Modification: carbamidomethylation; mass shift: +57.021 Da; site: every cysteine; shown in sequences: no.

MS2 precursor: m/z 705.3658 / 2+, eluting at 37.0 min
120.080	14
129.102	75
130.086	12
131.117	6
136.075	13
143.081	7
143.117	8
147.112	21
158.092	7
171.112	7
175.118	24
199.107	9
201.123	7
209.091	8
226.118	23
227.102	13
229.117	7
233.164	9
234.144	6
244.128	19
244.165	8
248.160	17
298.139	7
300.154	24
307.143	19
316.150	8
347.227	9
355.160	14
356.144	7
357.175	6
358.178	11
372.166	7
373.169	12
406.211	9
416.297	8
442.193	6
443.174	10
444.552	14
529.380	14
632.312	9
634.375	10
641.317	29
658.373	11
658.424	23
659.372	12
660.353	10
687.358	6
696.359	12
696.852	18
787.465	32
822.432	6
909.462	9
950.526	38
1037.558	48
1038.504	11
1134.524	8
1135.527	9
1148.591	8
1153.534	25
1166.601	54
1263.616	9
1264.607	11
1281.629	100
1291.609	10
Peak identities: 147.112 = y1 +K; 416.297 = y3 +LR; 529.380 = y4 +L; 658.424 = y5 +E; 787.465 = y6 +E; 950.526 = y7 +Y; 1037.558 = y8 +S; 1166.601 = y9 +E; 1281.629 = y10 +D; 641.317 = y10++; 244.128 = b2 +KD; 373.169 = b3 +E; 1263.616 = b10; 632.312 = b10++; 129.102 = y1-H2O; 130.086 = y1-NH3; 1148.591 = y9-H2O; 1264.607 = y10-NH3; 226.118 = b2-H2O; 227.102 = b2-NH3; 355.160 = b3-H2O; 356.144 = b3-NH3; 442.193 = b4-H2O; 443.174 = b4-NH3; 696.359 = parent-H2O++; 696.852 = parent-NH3++; 136.075 = Imm-Y
Putative peptide: KDESYEELLRK - near certain, 99%
Modified residues: none | Calculated mass: 1408.7198 Da | Error: -2.0 ppm | Backbone bonds with an ion: 9 of 10 | Residues the ladder does not order: L9-R10

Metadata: The sample was prepared from Homo sapiens. The sample: clinical group: histologically normal; time: adult; material: heart; extract: basic reversed-phase peptide fractionation; method: basic reversed-phase fractionation, LTQ Orbitrap Elite; fraction: 24. The protease used was trypsin. Which fragmentation method? HCD.